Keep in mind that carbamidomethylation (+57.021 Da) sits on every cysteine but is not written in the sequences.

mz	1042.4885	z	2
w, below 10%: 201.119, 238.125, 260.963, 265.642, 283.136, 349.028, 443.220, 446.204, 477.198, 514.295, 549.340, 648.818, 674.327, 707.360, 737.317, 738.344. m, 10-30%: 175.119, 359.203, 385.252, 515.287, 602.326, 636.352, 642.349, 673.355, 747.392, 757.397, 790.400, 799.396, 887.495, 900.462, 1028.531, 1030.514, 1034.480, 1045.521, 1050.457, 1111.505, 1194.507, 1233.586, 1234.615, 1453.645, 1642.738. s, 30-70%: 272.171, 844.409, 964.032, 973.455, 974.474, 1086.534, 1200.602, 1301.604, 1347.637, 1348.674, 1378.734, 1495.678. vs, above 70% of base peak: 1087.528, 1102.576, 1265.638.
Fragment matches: {"y1 +R": 175.119, "y2 +P": 272.171, "y3 +L": 385.252, "y4 +E": 514.295, "y5 +Q": 642.349, "y6 +D": 757.397, "y7 +S": 844.409, "y8 +E": 973.455, "y9 +L": 1086.534, "y10 +F": 1233.586, "y11 +N": 1347.637, "y11 2+": 674.327, "b4": 443.220, "b6 +FM(ox)": 737.317, "b9 +NFL": 1111.505}
Assignment: VDLDFM(ox)NFLESDQELPR, 99%
PTMs: oxidation on M6 | Elemental formula: C91H138N22O32S | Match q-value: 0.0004 | Precursor neutral mass: 2082.962 Da | Residues whose order the peaks leave open: V1-D4, F5-M6

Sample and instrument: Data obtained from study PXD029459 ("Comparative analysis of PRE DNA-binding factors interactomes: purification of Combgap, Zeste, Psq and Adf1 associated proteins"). Sample: Drosophila melanogaster. Sample details: strain: S2 cells; material: nuclear extract; extract: immunoprecipitation eluate. Cleaved with trypsin. The data come from Orbitrap Fusion Lumos.